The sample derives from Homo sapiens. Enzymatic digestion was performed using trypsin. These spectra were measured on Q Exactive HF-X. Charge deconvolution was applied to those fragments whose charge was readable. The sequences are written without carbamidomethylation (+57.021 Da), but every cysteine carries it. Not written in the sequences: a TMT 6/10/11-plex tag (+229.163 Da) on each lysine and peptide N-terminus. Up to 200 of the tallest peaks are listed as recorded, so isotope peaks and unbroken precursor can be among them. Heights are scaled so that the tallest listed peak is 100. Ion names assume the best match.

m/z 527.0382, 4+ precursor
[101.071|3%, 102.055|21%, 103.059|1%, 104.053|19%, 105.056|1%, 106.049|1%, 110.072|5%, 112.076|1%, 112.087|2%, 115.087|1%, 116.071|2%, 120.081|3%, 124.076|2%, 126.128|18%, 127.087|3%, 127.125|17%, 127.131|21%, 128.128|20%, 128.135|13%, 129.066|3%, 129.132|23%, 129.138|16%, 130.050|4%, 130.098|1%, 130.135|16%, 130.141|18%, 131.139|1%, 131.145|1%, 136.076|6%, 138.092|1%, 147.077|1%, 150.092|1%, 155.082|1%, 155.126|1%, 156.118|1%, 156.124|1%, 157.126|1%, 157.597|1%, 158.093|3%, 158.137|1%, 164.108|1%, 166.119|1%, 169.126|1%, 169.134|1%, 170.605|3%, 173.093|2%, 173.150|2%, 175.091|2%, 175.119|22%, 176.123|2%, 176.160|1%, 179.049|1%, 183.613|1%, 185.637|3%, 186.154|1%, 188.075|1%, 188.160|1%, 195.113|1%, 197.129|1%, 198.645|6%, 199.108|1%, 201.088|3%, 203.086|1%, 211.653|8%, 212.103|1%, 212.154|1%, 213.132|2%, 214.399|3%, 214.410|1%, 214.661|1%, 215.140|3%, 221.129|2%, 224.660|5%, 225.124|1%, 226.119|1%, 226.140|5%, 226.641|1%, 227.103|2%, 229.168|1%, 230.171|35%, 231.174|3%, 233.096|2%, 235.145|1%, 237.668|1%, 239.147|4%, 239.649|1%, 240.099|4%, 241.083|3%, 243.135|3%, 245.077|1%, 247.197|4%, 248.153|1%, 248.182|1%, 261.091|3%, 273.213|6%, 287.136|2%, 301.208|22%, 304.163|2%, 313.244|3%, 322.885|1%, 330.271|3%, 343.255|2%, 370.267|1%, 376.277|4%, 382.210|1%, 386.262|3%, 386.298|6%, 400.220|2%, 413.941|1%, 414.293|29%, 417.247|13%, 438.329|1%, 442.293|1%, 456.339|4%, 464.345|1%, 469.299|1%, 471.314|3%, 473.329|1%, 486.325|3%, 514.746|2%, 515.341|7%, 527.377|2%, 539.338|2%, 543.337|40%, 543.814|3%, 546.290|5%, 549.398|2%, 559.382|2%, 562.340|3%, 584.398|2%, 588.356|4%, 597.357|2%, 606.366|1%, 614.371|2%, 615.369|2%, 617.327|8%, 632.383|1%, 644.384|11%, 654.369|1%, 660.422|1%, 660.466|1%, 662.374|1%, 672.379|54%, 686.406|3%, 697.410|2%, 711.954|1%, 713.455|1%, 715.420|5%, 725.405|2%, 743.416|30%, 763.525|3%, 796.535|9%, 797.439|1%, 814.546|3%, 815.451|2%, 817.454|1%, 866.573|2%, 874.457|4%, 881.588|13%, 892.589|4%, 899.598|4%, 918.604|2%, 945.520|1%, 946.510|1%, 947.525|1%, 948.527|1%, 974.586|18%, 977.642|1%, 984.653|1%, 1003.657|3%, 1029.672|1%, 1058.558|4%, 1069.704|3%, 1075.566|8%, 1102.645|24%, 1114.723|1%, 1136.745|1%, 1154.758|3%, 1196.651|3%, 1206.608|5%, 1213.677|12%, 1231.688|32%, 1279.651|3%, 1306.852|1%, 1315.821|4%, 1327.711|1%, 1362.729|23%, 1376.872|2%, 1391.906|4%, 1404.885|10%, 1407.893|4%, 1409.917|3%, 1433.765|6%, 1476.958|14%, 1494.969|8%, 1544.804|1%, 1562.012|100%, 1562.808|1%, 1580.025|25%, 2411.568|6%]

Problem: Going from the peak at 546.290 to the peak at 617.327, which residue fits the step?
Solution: The difference is 71.037, which corresponds to alanine (A), residue mass 71.037.

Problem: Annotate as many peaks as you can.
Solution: 175.119 (y1), 304.163 (y2), 417.247 (y3), 546.290 (y4), 617.327 (y5), 974.586 (y6), 1102.645 (y7), 1231.688 (y8), 1362.729 (y9), 1433.765 (y10), 1562.808 (y11), 301.208 (b1), 414.293 (b2), 543.337 (b3), 672.379 (b4), 743.416 (b5), 874.457 (b6), 158.093 (y1-NH3), 287.136 (y2-NH3), 400.220 (y3-NH3), 1213.677 (y8-H2O), 1544.804 (y11-H2O), 654.369 (b4-H2O), 725.405 (b5-H2O), 273.213 (a1), 386.298 (a2), 515.341 (a3), 644.384 (a4), 715.420 (a5), 173.093 (EA-CO internal), 175.091 (AM-CO internal), 201.088 (EA internal), 203.086 (AM internal), 215.140 (LE-CO internal), 225.124 (LE-H2O internal), 233.096 (ME-CO internal), 243.135 (LE internal), 261.091 (ME internal), 486.325 (QK internal), 597.357 (EQK-H2O internal), 615.369 (EQK internal), 686.406 (EQKA internal), 101.071 (imm(Q)), 102.055 (imm(E)), 104.053 (imm(M)), 112.087 (imm(R-NH3)), 230.171 (cleaved tag), 126.128 (reporter ion), 127.125 (reporter ion), 127.131 (reporter ion), 128.128 (reporter ion), 128.135 (reporter ion), 129.132 (reporter ion), 129.138 (reporter ion), 130.135 (reporter ion), 130.141 (reporter ion), 131.139 (reporter ion), 131.145 (reporter ion), 103.059 (imm(E) 13C), 105.056 (imm(M) 13C), 176.123 (y1 13C), 231.174 (cleaved tag 13C)

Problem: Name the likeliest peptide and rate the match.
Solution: ALEEAMEQKAELER
Confidence: high

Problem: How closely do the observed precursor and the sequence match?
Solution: The calculated value is m/z 527.0383, and the resulting error is -0.1 ppm.

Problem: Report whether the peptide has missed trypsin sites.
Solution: 1 found, after K9.

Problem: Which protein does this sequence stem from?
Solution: Myosin-9 (MYH9, P35579), residues 1484 to 1497.

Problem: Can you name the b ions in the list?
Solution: b1, b2, b3, b4, b5 and b6.